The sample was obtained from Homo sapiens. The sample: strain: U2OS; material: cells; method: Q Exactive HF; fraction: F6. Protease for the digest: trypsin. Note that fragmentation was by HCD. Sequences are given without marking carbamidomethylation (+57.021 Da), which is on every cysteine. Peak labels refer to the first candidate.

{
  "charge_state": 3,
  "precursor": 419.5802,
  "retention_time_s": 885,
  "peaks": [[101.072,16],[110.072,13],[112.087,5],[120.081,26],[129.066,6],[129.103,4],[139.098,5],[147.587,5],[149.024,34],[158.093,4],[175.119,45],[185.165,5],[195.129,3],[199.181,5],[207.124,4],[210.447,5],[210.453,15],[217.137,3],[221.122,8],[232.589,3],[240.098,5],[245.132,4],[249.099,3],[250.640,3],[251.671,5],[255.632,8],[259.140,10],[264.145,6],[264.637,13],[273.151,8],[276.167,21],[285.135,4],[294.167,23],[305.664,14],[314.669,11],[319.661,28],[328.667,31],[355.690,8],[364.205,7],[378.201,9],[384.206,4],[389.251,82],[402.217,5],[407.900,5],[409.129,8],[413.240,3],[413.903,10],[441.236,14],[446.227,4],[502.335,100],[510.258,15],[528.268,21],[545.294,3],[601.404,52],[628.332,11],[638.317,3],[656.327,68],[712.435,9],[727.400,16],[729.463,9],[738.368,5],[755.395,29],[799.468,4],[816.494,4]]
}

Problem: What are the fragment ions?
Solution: y1 +R (175.119), y2 +T (276.167), y3 +I (389.251), y3^2 (195.129), y4 +I (502.335), y4^2 (251.671), y5 +V (601.404), y6 +Q (729.463), y7 +S (816.494), b2 +RH (294.167), b2^2 (147.587), b3 +F (441.236), b3^2 (221.122), b4 +S (528.268), b4^2 (264.637), b5 +Q (656.327), b5^2 (328.667), b6 +V (755.395), b6^2 (378.201), y1-NH3 (158.093), y2-NH3 (259.140), y6-NH3 (712.435), y7-NH3 (799.468), b4-H2O (510.258), b4-H2O^2 (255.632), b5-H2O (638.317), b5-H2O^2 (319.661), b6-NH3 (738.368), a3 (413.240), a5 (628.332), a6 (727.400), prec-NH3^3 (413.903), int HF (285.135), immonium Q (101.072), immonium H (110.072), immonium R-NH3 (112.087), immonium F (120.081)

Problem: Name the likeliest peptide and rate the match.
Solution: RHFSQVIITR (0.99)

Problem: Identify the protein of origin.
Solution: Zinc finger protein 829 (ZNF829, Q3KNS6), residues 122 to 131.

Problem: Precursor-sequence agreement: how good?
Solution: theoretical_mz=419.5789; error=+3.0 ppm.